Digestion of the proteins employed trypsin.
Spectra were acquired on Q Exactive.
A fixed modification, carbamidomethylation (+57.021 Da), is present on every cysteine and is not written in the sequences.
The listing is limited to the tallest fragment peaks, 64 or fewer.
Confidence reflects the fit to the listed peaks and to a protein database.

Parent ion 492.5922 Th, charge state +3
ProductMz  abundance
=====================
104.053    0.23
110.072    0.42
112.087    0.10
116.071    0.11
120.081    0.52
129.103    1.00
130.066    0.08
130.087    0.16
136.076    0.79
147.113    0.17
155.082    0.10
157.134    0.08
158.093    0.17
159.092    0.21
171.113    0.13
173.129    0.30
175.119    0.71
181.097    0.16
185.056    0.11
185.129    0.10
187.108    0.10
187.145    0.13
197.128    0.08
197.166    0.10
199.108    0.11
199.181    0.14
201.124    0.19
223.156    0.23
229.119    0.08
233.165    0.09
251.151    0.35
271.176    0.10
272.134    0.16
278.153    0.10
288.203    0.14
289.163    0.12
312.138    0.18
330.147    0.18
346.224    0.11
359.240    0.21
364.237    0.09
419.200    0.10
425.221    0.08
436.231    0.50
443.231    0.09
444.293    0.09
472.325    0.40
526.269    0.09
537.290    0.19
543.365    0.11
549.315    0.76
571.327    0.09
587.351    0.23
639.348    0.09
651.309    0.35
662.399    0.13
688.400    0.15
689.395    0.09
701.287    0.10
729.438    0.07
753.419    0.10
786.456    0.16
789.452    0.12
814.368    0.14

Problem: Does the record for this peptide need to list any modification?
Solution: Negative.

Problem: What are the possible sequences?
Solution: HLIDGDYIIFNR
Conf.: 99%
Runners-up: none found

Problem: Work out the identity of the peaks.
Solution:
175.119,y1 +R
289.163,y2 +N
436.231,y3 +F
549.315,y4 +I
662.399,y5 +I
251.151,b2 +HL
364.237,b3 +I
651.309,b6 +DGD
814.368,b7 +Y
158.093,y1-NH3
272.134,y2-NH3
419.200,y3-NH3
346.224,b3-H2O
223.156,a2
201.124,int ID-CO
229.119,int ID
110.072,H immonium
112.087,R-NH3 immonium
120.081,F immonium
136.076,Y immonium